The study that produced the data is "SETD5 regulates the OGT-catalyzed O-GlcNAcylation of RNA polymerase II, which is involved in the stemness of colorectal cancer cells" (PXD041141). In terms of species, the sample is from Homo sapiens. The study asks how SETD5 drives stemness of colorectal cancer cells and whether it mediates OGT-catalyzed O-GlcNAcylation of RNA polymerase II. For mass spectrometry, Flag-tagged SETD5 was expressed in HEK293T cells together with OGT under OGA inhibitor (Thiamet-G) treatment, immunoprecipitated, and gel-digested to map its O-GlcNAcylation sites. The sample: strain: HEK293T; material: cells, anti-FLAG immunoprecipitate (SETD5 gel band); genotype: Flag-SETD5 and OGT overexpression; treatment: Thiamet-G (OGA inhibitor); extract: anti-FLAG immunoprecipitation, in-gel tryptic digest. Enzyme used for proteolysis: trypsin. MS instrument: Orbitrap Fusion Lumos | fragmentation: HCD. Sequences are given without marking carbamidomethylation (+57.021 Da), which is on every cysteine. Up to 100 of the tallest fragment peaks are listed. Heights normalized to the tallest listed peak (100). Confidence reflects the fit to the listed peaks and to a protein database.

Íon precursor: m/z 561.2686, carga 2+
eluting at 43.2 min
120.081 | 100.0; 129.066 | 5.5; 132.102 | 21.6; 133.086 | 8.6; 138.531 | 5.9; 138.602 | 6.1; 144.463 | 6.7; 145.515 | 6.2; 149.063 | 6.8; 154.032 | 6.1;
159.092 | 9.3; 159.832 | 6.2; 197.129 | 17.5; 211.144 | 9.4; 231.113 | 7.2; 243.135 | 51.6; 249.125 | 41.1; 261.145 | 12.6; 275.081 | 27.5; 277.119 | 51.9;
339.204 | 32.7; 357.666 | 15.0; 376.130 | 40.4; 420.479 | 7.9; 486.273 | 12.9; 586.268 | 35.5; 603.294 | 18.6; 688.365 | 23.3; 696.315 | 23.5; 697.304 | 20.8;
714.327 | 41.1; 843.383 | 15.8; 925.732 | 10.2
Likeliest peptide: CNTPLQFEL
Posterior probability: 0.99
Could also be: none
PTMs: only the fixed ones; Monoisotopic mass: 1120.5223 Da; Precursor mass error: +0.3 ppm; Bond coverage: 6 of 8; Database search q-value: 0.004; Precursor neutral mass: 1120.523 Da; Cleavage: one end was not made by the enzyme; Residues the ladder does not order: C1-N2, P4-L5
Identified fragments: imm(F) = 120.081, y1 = 132.102, PL internal = 211.144, y2-H2O = 243.135, FE-CO internal = 249.125, y2 = 261.145, b2 = 275.081, FE internal = 277.119, PLQ internal = 339.204, b3 = 376.130, PLQF internal = 486.273, b5 = 586.268, b6-H2O = 696.315, b6-NH3 = 697.304, b6 = 714.327, b7-H2O = 843.383